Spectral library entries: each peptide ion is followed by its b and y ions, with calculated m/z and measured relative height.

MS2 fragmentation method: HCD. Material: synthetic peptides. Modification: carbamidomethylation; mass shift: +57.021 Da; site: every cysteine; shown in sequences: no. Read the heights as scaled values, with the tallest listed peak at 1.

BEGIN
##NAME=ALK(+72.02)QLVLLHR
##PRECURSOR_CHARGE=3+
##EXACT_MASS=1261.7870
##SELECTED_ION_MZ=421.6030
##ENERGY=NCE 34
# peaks
156.5926: 0.042 [y2(2+)]
175.1190: 0.723 [y1]
185.1284: 0.074 [b2]
269.6766: 0.039 [y4(2+)]
312.1779: 0.366 [y2]
385.2445: 0.323 [b3]
425.2619: 0.604 [y3]
513.3031: 0.209 [b4]
538.3460: 1.000 [y4]
626.3872: 0.117 [b5]
637.4144: 0.392 [y5]
750.4985: 0.347 [y6]
878.5571: 0.164 [y7]
END

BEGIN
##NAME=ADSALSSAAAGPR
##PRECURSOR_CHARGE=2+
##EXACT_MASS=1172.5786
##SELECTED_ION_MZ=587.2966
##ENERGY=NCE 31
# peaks
175.1190: 0.392 [y1]
187.0713: 0.145 [b2]
271.6559: 0.004 [y6(2+)]
272.1717: 0.210 [y2]
274.1034: 0.258 [b3]
315.1719: 0.024 [y7(2+)]
329.1932: 0.122 [y3]
345.1405: 0.125 [b4]
400.2303: 0.089 [y4]
415.2299: 0.054 [y9(2+)]
458.2245: 0.101 [b5]
471.2674: 0.167 [y5]
542.3045: 0.211 [y6]
629.3365: 0.306 [y7]
703.3257: 0.006 [b8]
716.3686: 1.000 [y8]
829.4526: 0.453 [y9]
845.4000: 0.009 [b10]
900.4897: 0.073 [y10]
987.5218: 0.077 [y11]
END

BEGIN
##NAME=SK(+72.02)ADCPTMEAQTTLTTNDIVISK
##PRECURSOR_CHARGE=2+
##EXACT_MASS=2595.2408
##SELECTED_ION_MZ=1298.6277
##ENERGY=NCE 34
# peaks
147.1128: 0.267 [y1]
234.1448: 0.613 [y2]
288.1554: 1.000 [b2]
347.2289: 0.338 [y3]
359.1925: 0.761 [b3]
446.2973: 0.385 [y4]
474.2195: 0.330 [b4]
990.5466: 0.448 [y9]
1204.6783: 0.284 [y11]
END

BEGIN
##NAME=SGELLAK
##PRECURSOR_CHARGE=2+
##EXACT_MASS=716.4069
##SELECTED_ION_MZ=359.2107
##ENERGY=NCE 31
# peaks
145.0608: 0.875 [b2]
147.1128: 0.490 [y1]
218.1499: 0.700 [y2]
274.1034: 0.452 [b3]
331.2340: 0.380 [y3]
387.1874: 0.139 [b4]
444.3181: 0.681 [y4]
571.3086: 0.017 [b6]
573.3607: 0.588 [y5]
630.3821: 1.000 [y6]
END

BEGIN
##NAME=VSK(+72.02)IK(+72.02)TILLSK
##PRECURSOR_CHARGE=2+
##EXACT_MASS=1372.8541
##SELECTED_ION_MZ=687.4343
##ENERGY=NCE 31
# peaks
147.1128: 0.443 [y1]
187.1077: 0.150 [b2]
234.1448: 0.823 [y2]
347.2289: 0.473 [y3]
387.2238: 0.354 [b3]
401.2395: 0.260 [b6(2+)]
437.7840: 0.009 [y7(2+)]
460.3130: 0.248 [y4]
494.3261: 0.086 [y8(2+)]
500.3079: 0.109 [b4]
514.3235: 0.091 [b8(2+)]
573.3970: 0.124 [y5]
594.3841: 0.281 [y9(2+)]
637.9001: 0.162 [y10(2+)]
674.4447: 0.409 [y6]
700.4240: 0.016 [b5]
874.5608: 1.000 [y7]
987.6448: 0.714 [y8]
1027.6398: 0.005 [b8]
1187.7610: 0.058 [y9]
1274.7930: 0.052 [y10]
END

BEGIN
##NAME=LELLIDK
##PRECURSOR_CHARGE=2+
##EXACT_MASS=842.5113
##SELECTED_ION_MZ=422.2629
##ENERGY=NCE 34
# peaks
147.1128: 0.405 [y1]
243.1339: 0.957 [b2]
262.1397: 1.000 [y2]
356.2180: 0.308 [b3]
375.2238: 0.723 [y3]
488.3079: 0.400 [y4]
601.3920: 0.540 [y5]
730.4345: 0.192 [y6]
END

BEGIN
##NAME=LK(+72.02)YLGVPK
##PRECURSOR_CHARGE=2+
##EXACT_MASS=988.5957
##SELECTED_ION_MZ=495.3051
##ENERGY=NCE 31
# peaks
147.1128: 0.198 [y1]
244.1656: 1.000 [y2]
314.2074: 0.319 [b2]
343.2340: 0.020 [y3]
400.2554: 0.113 [y4]
422.2524: 0.001 [b7(2+)]
438.7631: 0.064 [y7(2+)]
513.3395: 0.120 [y5]
590.3548: 0.015 [b4]
647.3763: 0.066 [b5]
676.4028: 0.465 [y6]
746.4447: 0.022 [b6]
876.5189: 0.142 [y7]
END

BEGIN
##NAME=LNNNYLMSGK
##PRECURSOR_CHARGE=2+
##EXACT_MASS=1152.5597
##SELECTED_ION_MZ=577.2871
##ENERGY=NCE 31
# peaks
147.1128: 0.369 [y1]
204.1343: 0.689 [y2]
228.1343: 0.709 [b2]
291.1663: 1.000 [y3]
342.1772: 0.114 [b3]
422.2068: 0.897 [y4]
456.2201: 0.094 [b4]
463.7237: 0.079 [y8(2+)]
520.7451: 0.018 [y9(2+)]
535.2908: 0.720 [y5]
619.2834: 0.104 [b5]
698.3542: 0.554 [y6]
812.3971: 0.328 [y7]
863.4080: 0.032 [b7]
926.4400: 0.826 [y8]
1040.4829: 0.440 [y9]
END

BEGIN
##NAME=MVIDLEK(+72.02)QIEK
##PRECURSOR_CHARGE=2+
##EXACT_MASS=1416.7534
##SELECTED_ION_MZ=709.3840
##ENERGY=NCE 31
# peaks
147.1128: 0.720 [y1]
231.1162: 1.000 [b2]
276.1554: 0.158 [y2]
344.2002: 0.092 [b3]
359.2107: 0.008 [y5(2+)]
389.2395: 0.145 [y3]
459.2272: 0.270 [b4]
515.2679: 0.068 [b8(2+)]
517.2980: 0.106 [y4]
572.3112: 0.093 [b5]
594.3295: 0.088 [y9(2+)]
636.3312: 0.044 [b10(2+)]
846.4567: 0.167 [y6]
959.5408: 0.204 [y7]
1074.5677: 0.345 [y8]
1142.6125: 0.008 [b9]
1187.6519: 0.480 [y9]
1271.6552: 0.039 [b10]
1286.7202: 0.040 [y10]
END

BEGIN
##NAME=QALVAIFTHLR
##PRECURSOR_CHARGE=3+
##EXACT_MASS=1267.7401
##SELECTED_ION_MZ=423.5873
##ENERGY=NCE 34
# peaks
175.1190: 0.269 [y1]
200.1030: 0.073 [b2]
213.1346: 0.121 [y3(2+)]
263.6584: 0.099 [y4(2+)]
288.2030: 0.172 [y2]
313.1870: 0.057 [b3]
337.1927: 0.177 [y5(2+)]
393.7347: 0.049 [y6(2+)]
412.2554: 0.015 [b4]
425.2619: 0.337 [y3]
429.2532: 0.042 [y7(2+)]
483.2926: 0.023 [b5]
526.3096: 0.656 [y4]
673.3780: 1.000 [y5]
786.4621: 0.228 [y6]
857.4992: 0.281 [y7]
956.5676: 0.043 [y8]
END

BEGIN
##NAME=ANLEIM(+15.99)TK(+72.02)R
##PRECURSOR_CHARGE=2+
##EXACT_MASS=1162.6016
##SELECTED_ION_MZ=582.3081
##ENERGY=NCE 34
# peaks
175.1190: 0.297 [y1]
186.0873: 1.000 [b2]
299.1714: 0.218 [b3]
312.1627: 0.021 [y4(2+)]
368.7047: 0.045 [y5(2+)]
375.2350: 0.097 [y2]
428.2140: 0.076 [b4]
476.2827: 0.270 [y3]
489.7681: 0.031 [y7(2+)]
623.3181: 0.516 [y4]
736.4022: 0.775 [y5]
865.4448: 0.619 [y6]
978.5289: 0.273 [y7]
END

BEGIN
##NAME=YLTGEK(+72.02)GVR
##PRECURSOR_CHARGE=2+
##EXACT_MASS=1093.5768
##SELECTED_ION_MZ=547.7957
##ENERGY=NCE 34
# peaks
175.1190: 0.329 [y1]
266.1661: 0.014 [y4(2+)]
274.1874: 0.019 [y2]
277.1547: 0.129 [b2]
331.2088: 0.074 [y3]
378.2024: 0.020 [b3]
409.7220: 0.070 [y7(2+)]
460.7398: 0.016 [b8(2+)]
531.3250: 0.118 [y4]
660.3675: 0.062 [y5]
717.3890: 0.286 [y6]
764.3825: 0.141 [b6]
818.4366: 1.000 [y7]
931.5207: 0.111 [y8]
END

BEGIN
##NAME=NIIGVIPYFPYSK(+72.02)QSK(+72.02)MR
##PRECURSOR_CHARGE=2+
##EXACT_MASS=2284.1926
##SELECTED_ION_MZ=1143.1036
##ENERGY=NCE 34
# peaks
175.1190: 0.574 [y1]
228.1343: 0.562 [b2]
341.2183: 0.197 [b3]
398.2398: 0.475 [b4]
497.3082: 0.231 [b5]
1268.6304: 0.439 [y9]
1675.8148: 1.000 [y12]
END